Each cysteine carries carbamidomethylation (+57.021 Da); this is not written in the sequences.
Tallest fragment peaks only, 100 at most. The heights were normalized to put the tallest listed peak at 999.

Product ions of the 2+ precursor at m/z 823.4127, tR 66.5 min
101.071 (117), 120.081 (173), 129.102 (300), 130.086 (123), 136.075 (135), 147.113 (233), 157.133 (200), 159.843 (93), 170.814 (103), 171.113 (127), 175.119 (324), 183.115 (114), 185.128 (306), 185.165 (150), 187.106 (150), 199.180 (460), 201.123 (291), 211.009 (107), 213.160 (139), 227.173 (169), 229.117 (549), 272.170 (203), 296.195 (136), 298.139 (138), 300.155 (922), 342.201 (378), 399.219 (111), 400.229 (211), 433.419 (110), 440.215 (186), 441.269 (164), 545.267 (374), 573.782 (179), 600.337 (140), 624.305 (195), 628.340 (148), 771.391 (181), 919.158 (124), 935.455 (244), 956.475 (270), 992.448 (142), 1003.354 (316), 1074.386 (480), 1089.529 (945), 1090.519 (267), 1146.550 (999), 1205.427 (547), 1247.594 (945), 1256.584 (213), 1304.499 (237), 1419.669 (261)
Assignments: y1 (175.119); y2 (272.170); y4 (400.229); y6 (628.340); y9 (935.455); y11 (1089.529); y11^2+ (545.267); y12 (1146.550); y12^2+ (573.782); y13 (1247.594); y13^2+ (624.305); b2 (185.128); b3 (300.155); b4 (399.219); a2 (157.133); internal VT (201.123); internal LD (229.117); imm(Y) (136.075)
Top hit: ALDVTGPGGSYVQ[Deamidated]GAPR
Match probability: 98%
Other contenders: n/a
PTMs: deamidation on Q13 | Monoisotopic mass: 1644.8107 Da | Error: +0.1 ppm | Share of listed intensity explained: 52% | Bonds covered: 10 of 16 | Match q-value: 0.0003 | Neutral mass: 1644.811 Da

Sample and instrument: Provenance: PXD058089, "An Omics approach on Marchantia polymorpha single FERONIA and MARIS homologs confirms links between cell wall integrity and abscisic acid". Sample: Marchantia polymorpha. Experimental condition: run type: fraction series; material: thallus with rhizoids; pooled conditions: Tak-1, Tak-2, Mpfer-1, Mpmri-1; extract: strong cation exchange fractionation; fraction: SCX fraction 6. For digestion, trypsin was used. Peptides were fragmented with HCD and the spectra were recorded on Q Exactive Plus.